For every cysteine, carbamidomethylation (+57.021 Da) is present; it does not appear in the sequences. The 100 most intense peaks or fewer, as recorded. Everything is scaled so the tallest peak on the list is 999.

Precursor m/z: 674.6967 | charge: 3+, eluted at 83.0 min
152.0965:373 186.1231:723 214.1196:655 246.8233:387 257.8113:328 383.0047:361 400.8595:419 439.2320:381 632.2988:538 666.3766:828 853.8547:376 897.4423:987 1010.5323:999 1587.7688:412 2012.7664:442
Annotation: 666.3766 y(6), 897.4423 y(8), 1010.5323 y(9), 214.1196 b(2), 632.2988 b(6), 186.1231 a(2)
Candidate: NVGFVDIAPVLCAGVTVYK
Certainty: 85%
Mods: only the fixed ones
Theoretical neutral mass: 2021.0656 Da
Intensity explained: 58%
Bonds covered: 5 of 18
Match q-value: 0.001
Precursor neutral mass: 2021.068 Da

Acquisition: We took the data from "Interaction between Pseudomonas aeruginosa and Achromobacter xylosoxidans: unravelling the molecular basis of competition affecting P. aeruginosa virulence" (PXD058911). Organisms in this study: Pseudomonas aeruginosa and Achromobacter xylosoxidans. The peptides result from digestion with trypsin. The instrument used was Q Exactive HF.